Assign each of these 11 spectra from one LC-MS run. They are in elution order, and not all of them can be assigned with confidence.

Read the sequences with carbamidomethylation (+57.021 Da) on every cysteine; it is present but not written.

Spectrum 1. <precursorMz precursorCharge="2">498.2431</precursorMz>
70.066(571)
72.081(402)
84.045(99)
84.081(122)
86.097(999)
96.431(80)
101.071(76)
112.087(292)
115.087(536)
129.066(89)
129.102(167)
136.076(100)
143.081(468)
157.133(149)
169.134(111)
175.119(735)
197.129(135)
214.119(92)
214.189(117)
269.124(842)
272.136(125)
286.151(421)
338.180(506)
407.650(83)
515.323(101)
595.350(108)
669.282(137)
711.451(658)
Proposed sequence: AAAIESDYR
Reliability: confident, 99%
PTMs: none | Chemical formula: C42H66N12O16 | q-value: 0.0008 | Measured neutral mass: 994.472 Da
Labelled peaks:
70.066(571) <?>
72.081(402) <?>
84.045(99) <imm E-H2O>
84.081(122) <?>
86.097(999) <imm L/I>
96.431(80) <?>
101.071(76) <?>
112.087(292) <imm R-NH3>
115.087(536) <a2>
129.066(89) <?>
129.102(167) <?>
136.076(100) <imm Y>
143.081(468) <b2>
157.133(149) <?>
169.134(111) <?>
175.119(735) <y1>
197.129(135) <?>
214.119(92) <b3>
214.189(117) <?>
269.124(842) <?>
272.136(125) <?>
286.151(421) <?>
338.180(506) <y2>
407.650(83) <?>
515.323(101) <?>
595.350(108) <?>
669.282(137) <y5>
711.451(658) <?>

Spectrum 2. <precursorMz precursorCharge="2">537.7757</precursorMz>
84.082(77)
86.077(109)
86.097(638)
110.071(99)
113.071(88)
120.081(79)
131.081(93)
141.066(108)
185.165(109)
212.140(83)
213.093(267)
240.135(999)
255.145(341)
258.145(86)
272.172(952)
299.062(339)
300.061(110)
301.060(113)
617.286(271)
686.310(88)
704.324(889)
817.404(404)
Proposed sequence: GTVLSSEEPR
Reliability: fairly confident, 90%
PTMs: none | Chemical formula: C44H75N13O18 | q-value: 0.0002 | Measured neutral mass: 1073.537 Da
Labelled peaks:
84.082(77) <?>
86.077(109) <?>
86.097(638) <imm L/I>
110.071(99) <?>
113.071(88) <?>
120.081(79) <?>
131.081(93) <a2>
141.066(108) <b2-H2O>
185.165(109) <?>
212.140(83) <?>
213.093(267) <?>
240.135(999) <b3-H2O>
255.145(341) <y2-NH3>
258.145(86) <b3>
272.172(952) <y2>
299.062(339) <?>
300.061(110) <?>
301.060(113) <?>
617.286(271) <y5>
686.310(88) <y6-H2O>
704.324(889) <y6>
817.404(404) <y7>

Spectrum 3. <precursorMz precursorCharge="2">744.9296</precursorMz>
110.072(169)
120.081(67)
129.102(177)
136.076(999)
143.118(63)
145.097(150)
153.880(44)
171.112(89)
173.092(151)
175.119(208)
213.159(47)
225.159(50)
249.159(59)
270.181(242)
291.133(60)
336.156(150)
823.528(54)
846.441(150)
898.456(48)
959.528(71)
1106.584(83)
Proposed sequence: GLVLFISNDNLRK
Reliability: leaning, 70%
Alternative assignments: GLVLFLSNDNLRK, doubtful, 20%
Measured neutral mass: 1487.845 Da
Labelled peaks (first sequence):
110.072(169) <?>
120.081(67) <imm F>
129.102(177) <y1-H2O>
136.076(999) <?>
143.118(63) <a2>
145.097(150) <?>
153.880(44) <?>
171.112(89) <b2>
173.092(151) <?>
175.119(208) <?>
213.159(47) <?>
225.159(50) <?>
249.159(59) <?>
270.181(242) <b3>
291.133(60) <?>
336.156(150) <?>
823.528(54) <?>
846.441(150) <y7>
898.456(48) <?>
959.528(71) <b9>
1106.584(83) <y9>

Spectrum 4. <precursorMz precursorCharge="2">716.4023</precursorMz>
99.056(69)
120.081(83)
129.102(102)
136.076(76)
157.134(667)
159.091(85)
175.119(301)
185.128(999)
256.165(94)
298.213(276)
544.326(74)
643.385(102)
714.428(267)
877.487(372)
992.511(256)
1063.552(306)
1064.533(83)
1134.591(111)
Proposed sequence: ALLAADYAVQLQR
Reliability: confident, 99%
PTMs: none | Chemical formula: C64H106N18O19 | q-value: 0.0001 | Measured neutral mass: 1430.790 Da
Labelled peaks:
99.056(69) <?>
120.081(83) <?>
129.102(102) <?>
136.076(76) <imm Y>
157.134(667) <a2>
159.091(85) <?>
175.119(301) <y1>
185.128(999) <b2>
256.165(94) <int(LAA)>
298.213(276) <b3>
544.326(74) <y4>
643.385(102) <y5>
714.428(267) <y6>
877.487(372) <y7>
992.511(256) <y8>
1063.552(306) <y9>
1064.533(83) <?>
1134.591(111) <y10>

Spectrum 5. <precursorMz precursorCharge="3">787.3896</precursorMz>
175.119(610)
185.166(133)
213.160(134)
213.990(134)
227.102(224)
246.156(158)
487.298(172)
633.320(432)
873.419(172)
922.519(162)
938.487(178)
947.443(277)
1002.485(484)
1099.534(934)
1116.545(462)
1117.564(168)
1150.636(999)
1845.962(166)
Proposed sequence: QVDDVLLGCVSQVGEQSSNVAR
Reliability: fairly confident, 90%
PTMs: only the fixed ones | Chemical formula: C96H162N30O37S | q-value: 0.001 | Measured neutral mass: 2359.147 Da
Labelled peaks:
175.119(610) <y1>
185.166(133) <?>
213.160(134) <int(VL)>
213.990(134) <?>
227.102(224) <?>
246.156(158) <y2>
487.298(172) <?>
633.320(432) <y6>
873.419(172) <y8-NH3>
922.519(162) <?>
938.487(178) <?>
947.443(277) <y9>
1002.485(484) <?>
1099.534(934) <b10>
1116.545(462) <y21^2+>
1117.564(168) <?>
1150.636(999) <?>
1845.962(166) <?>

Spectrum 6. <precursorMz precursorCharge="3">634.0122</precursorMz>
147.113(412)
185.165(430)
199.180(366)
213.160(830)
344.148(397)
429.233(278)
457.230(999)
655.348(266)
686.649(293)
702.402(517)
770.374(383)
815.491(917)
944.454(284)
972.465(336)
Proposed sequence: SRKPADDMAIIVEDLVK
Reliability: fairly confident, 90%
PTMs: none | Chemical formula: C82H142N22O27S | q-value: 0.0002 | Measured neutral mass: 1899.015 Da
Labelled peaks:
147.113(412) <y1>
185.165(430) <int(IV-CO)>
199.180(366) <?>
213.160(830) <int(IV)>
344.148(397) <int(VED)>
429.233(278) <?>
457.230(999) <int(IVED)>
655.348(266) <b6>
686.649(293) <?>
702.402(517) <y6>
770.374(383) <b7>
815.491(917) <y7>
944.454(284) <?>
972.465(336) <b9>

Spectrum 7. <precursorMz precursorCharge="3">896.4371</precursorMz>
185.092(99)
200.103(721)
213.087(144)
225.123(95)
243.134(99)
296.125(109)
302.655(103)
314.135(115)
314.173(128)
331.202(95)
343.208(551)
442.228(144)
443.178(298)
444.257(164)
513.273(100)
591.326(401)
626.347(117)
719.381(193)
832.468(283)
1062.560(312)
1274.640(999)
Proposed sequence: AQIEALGSWDAAAEPDTEIQFTPAR
Reliability: fairly confident, 90%
PTMs: none | Chemical formula: C118H179N31O41 | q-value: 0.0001 | Measured neutral mass: 2686.289 Da
Labelled peaks:
185.092(99) <int(PD-CO)>
200.103(721) <b2>
213.087(144) <int(PD)>
225.123(95) <int(IE-H2O)>
243.134(99) <int(IE)>
296.125(109) <int(PDT-H2O)>
302.655(103) <?>
314.135(115) <int(PDT)>
314.173(128) <int(IEA)>
331.202(95) <?>
343.208(551) <y3>
442.228(144) <b4>
443.178(298) <int(EPDT)>
444.257(164) <y4>
513.273(100) <b5>
591.326(401) <y5>
626.347(117) <b6>
719.381(193) <y6>
832.468(283) <y7>
1062.560(312) <y9>
1274.640(999) <y11>

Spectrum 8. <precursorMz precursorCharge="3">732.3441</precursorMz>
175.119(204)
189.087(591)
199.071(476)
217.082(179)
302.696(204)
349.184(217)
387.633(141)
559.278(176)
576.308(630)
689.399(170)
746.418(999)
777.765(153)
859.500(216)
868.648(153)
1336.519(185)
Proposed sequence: DTDDDAFRAAEELGINISSR
Reliability: fairly confident, 90%
PTMs: none | Chemical formula: C90H143N27O37 | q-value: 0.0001 | Source protein: DNA-directed RNA polymerase subunit beta (rpoB, A0A2T7WJE0) | Position in protein: 1137-1156 | Measured neutral mass: 2194.010 Da
Labelled peaks:
175.119(204) <y1>
189.087(591) <a2>
199.071(476) <b2-H2O>
217.082(179) <b2>
302.696(204) <?>
349.184(217) <y3>
387.633(141) <?>
559.278(176) <y5-NH3>
576.308(630) <y5>
689.399(170) <y6>
746.418(999) <y7>
777.765(153) <?>
859.500(216) <y8>
868.648(153) <?>
1336.519(185) <b12>

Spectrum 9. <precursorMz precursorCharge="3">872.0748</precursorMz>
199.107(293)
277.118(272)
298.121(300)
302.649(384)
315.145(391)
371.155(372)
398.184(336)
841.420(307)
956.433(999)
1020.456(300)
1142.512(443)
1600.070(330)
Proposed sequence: WQTLPTPTGDVFEWDESSTYVR
Reliability: tentative, 60%
Alternative assignments: other, tentative, 40%
Measured neutral mass: 2613.203 Da
Labelled peaks:
199.107(293) <int(PT)>
277.118(272) <int(FE)>
298.121(300) <b2-NH3>
302.649(384) <?>
315.145(391) <b2>
371.155(372) <int(PTGD)>
398.184(336) <b3-H2O>
841.420(307) <y7>
956.433(999) <y8>
1020.456(300) <?>
1142.512(443) <y9>
1600.070(330) <?>

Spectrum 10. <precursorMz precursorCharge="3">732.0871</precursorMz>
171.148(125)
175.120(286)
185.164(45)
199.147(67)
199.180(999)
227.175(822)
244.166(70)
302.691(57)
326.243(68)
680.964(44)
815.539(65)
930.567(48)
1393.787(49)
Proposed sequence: ILVVDDEPNIRDLLITSLR
Reliability: fairly confident, 90%
PTMs: none | Chemical formula: C97H168N26O31 | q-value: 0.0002 | Measured neutral mass: 2193.239 Da
Labelled peaks:
171.148(125) <int(VV-CO)>
175.120(286) <y1>
185.164(45) <?>
199.147(67) <int(VV)>
199.180(999) <a2>
227.175(822) <b2>
244.166(70) <?>
302.691(57) <?>
326.243(68) <b3>
680.964(44) <?>
815.539(65) <y7>
930.567(48) <y8>
1393.787(49) <?>

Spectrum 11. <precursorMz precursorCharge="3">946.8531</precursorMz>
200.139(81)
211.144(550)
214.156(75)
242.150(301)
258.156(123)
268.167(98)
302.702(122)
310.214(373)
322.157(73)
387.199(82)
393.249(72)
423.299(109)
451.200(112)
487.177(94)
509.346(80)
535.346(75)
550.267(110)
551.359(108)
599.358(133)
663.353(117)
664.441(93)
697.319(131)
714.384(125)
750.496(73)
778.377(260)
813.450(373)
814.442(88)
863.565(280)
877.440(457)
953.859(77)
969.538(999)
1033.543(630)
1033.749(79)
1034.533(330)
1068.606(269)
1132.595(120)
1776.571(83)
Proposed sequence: AKPLVIQLPIGAENDFVGVVDLVEM[Oxidation]R
Reliability: fairly confident, 90%
PTMs: oxidation on M25 | Chemical formula: C128H212N32O38S | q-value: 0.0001 | Measured neutral mass: 2837.537 Da
Labelled peaks:
200.139(81) <b2>
211.144(550) <?>
214.156(75) <?>
242.150(301) <int(IGA)>
258.156(123) <y2-CH4SO>
268.167(98) <int(PIG)>
302.702(122) <?>
310.214(373) <int(PLV)>
322.157(73) <y2>
387.199(82) <y3-CH4SO>
393.249(72) <b4-NH3>
423.299(109) <int(PLVI)>
451.200(112) <y3>
487.177(94) <?>
509.346(80) <b5>
535.346(75) <?>
550.267(110) <y4>
551.359(108) <int(PLVIQ)>
599.358(133) <?>
663.353(117) <y5>
664.441(93) <int(PLVIQL)>
697.319(131) <?>
714.384(125) <y6-CH4SO>
750.496(73) <b7>
778.377(260) <y6>
813.450(373) <y7-CH4SO>
814.442(88) <?>
863.565(280) <b8>
877.440(457) <y7>
953.859(77) <?>
969.538(999) <y9-CH4SO>
1033.543(630) <y9>
1033.749(79) <?>
1034.533(330) <?>
1068.606(269) <y10-CH4SO>
1132.595(120) <y10>
1776.571(83) <?>

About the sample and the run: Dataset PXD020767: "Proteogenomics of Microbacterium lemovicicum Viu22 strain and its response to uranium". Sample source (organism): Microbacterium sp. LEw-1055. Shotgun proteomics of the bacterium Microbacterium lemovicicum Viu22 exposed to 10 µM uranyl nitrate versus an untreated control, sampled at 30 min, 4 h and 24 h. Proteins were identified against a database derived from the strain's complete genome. Peptides were generated by digestion with trypsin. MS used: Q Exactive HF.